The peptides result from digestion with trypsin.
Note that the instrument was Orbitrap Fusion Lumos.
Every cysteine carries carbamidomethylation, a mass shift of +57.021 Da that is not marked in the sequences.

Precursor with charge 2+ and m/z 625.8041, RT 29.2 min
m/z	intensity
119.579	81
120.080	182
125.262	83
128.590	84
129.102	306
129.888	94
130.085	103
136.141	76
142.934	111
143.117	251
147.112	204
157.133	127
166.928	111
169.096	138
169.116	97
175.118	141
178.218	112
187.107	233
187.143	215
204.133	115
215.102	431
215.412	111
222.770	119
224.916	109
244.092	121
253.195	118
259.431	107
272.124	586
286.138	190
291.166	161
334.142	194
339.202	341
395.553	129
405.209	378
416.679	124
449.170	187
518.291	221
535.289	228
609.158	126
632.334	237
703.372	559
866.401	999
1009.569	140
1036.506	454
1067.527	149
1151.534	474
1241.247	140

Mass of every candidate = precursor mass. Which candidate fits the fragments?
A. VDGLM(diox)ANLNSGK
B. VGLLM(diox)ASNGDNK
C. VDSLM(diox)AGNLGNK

Answer: A
b and y ions matched to peaks: 12 for A, 2 for B and 4 for C.

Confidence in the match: 0.90
Peak identities: 866.401: y_8, 272.124: b_3, 703.372: y_7, 1151.534: y_11, 1036.506: y_10, 215.102: b_2, 405.209: y_4, 129.102: y_1-H2O, 632.334: y_6, 187.107: a_2, 518.291: y_5, 147.112: y_1, 334.142: internal GLM(diox), 286.138: internal DGL, 449.170: internal DGLM(diox), 291.166: y_3, 204.133: y_2, 130.085: y_1-NH3